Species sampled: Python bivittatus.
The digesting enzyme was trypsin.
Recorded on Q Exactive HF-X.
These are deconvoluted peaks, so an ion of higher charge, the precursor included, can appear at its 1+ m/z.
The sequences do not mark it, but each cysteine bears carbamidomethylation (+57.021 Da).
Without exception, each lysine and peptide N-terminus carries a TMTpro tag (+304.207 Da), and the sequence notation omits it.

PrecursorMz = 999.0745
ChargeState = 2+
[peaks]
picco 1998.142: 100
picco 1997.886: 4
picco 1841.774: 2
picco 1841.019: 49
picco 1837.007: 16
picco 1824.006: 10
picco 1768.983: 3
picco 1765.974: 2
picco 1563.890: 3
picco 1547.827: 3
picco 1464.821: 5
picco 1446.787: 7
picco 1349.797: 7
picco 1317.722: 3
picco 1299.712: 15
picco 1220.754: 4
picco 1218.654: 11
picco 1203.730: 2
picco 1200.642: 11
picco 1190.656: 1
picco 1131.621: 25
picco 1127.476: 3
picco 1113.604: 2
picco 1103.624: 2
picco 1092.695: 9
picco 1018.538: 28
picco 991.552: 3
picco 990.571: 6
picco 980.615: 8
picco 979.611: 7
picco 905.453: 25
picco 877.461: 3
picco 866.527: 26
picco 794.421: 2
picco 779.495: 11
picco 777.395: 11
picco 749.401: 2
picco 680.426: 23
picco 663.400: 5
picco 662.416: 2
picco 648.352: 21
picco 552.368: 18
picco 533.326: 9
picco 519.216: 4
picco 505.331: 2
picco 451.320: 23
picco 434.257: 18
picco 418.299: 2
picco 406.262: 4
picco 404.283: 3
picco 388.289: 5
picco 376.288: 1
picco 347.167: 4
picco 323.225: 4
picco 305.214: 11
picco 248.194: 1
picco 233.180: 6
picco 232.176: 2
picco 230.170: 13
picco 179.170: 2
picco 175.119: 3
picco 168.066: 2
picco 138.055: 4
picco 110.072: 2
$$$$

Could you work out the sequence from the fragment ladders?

Given a precursor m/z of 999.0745 and a charge of 2+, the neutral mass equals 1996.134 Da.

y series, reading in from the C-terminus, initial value water plus a proton (19.018):
y1 451.320: +432.302 = K(+304.21)
y2 552.368: +101.048 = T
y3 680.426: +128.058 = Q
y4 779.495: +99.069 = V
y5 866.527: +87.032 = S
y6 979.611: +113.084 = L/I
y7 1092.695: +113.084 = L/I
y8 1220.754: +128.059 = Q
y9 1349.797: +129.043 = E
y10 1464.821: +115.024 = D
y11 1563.890: +99.069 = V
Taking the last y ion from MH+ leaves 433.25 = E with the terminal +304.21

b ladder, read from the N-terminal end, beginning with a proton (1.007):
b1 434.257: +433.250 = E with the terminal +304.21
b2 533.326: +99.069 = V
b3 648.352: +115.026 = D
b4 777.395: +129.043 = E
b5 905.453: +128.058 = Q
b6 1018.538: +113.085 = L/I
b7 1131.621: +113.083 = L/I
b8 1218.654: +87.033 = S
b9 1317.722: +99.068 = V
What is left from the last b ion to MH+ less water: 661.41 = residues left unassigned

Sequence matched: EVDEQLLSVQTK (theoretical mass 1996.134 Da). The masses do not tell L from I, so that choice is not read from the ladders.

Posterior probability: 0.99
Fragment ions: whole tag = 305.214, a1 = 406.262, b1 = 434.257, y1 = 451.320, a2 = 505.331, b2 = 533.326, y2 = 552.368, b3 = 648.352, y3-18 = 662.416, y3-17 = 663.400, y3 = 680.426, a4 = 749.401, b4 = 777.395, y4 = 779.495, y5 = 866.527, a5 = 877.461, b5 = 905.453, y6 = 979.611, y6 iso1 = 980.615, b6 = 1018.538, y7 = 1092.695, a7 = 1103.624, b7-18 = 1113.604, b7 = 1131.621, a8 = 1190.656, b8-18 = 1200.642, y8-17 = 1203.730, b8 = 1218.654, y8 = 1220.754, b9-18 = 1299.712, b9 = 1317.722, y9 = 1349.797, y10 = 1464.821, y11 = 1563.890